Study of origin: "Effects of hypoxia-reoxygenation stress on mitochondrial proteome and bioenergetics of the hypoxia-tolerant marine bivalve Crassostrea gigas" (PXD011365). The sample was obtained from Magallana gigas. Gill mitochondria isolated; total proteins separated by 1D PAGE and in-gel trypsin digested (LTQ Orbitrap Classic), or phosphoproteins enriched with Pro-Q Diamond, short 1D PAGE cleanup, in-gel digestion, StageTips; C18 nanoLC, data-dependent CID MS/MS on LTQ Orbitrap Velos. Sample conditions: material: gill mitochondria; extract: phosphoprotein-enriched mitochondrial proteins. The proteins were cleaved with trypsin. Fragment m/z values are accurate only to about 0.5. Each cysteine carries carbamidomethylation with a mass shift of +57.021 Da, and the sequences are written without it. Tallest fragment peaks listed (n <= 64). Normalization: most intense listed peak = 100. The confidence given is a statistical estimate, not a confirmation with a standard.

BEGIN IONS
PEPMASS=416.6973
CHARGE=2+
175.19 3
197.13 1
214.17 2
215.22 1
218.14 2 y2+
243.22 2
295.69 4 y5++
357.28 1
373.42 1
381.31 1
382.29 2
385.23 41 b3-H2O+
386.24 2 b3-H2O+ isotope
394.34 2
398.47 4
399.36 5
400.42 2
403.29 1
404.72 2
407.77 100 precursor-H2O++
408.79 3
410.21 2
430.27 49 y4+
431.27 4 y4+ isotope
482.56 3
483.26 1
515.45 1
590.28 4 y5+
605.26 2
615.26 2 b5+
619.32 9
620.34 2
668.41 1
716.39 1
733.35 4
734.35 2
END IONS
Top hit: ELCPDAK (confidence 0.80)
Measured neutral mass: 831.380 Da